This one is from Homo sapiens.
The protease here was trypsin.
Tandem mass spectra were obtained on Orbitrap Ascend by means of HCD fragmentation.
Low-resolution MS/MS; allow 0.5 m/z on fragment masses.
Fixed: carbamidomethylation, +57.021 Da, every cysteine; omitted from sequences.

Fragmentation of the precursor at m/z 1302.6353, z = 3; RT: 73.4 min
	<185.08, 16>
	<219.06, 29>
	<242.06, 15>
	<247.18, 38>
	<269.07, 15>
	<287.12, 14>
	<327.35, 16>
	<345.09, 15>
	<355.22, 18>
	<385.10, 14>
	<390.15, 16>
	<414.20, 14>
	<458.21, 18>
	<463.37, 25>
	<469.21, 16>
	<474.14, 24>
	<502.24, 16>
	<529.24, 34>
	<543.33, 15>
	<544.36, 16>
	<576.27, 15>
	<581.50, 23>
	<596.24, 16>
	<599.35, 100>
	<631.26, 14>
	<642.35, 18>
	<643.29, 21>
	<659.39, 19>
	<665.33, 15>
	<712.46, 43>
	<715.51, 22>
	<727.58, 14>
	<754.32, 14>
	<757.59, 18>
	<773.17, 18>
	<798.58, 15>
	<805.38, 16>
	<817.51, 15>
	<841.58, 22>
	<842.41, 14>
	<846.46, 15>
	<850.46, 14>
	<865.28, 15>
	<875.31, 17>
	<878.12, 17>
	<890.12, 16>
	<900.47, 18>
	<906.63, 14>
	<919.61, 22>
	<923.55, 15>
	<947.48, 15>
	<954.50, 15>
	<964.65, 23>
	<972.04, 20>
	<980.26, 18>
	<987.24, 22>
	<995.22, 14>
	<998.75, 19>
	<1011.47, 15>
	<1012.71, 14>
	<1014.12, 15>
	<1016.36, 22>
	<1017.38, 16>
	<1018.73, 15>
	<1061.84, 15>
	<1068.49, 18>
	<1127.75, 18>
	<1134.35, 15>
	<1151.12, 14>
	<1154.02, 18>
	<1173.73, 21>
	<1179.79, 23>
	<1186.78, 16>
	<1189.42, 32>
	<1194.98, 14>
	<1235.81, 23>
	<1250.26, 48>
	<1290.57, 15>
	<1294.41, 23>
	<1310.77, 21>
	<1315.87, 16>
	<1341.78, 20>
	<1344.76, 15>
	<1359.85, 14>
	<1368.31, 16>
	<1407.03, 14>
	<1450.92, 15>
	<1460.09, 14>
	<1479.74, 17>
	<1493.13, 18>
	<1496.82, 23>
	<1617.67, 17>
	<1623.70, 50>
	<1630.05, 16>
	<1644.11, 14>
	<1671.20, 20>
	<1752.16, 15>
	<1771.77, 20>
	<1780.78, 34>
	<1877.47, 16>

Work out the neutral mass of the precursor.
That works out to 3904.884 Da: (m/z − 1.00728) × 3.

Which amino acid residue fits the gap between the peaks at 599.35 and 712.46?
The two peaks differ by 113.11; this matches leucine or isoleucine (L/I), residue mass 113.08.

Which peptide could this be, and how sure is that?
1) VFVGGLSPDTSEEQIK[Label:13C(6)15N(2)]EYFGAFGEIENIELPMDTK[Label:13C(6)15N(2)]: 0.99

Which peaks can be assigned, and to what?
y5 (599.35), y28++ (1623.70), y6 (712.46), b2 (247.18), y32++ (1780.78), y13 (1496.82), y7 (841.58), y11 (1310.77), b8 (757.59), y9 or b19++ (1068.49), y13-NH3 (1479.74), y4 (502.24), y8 (954.50), y7 iso1 (842.41)

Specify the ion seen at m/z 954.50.
m/z 954.50 is identified as y8, representing the last 8 residues (IELPMDTK), charge 1+.

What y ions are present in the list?
y4, y5, y6, y7, y8, y11, y13, y28 and y32.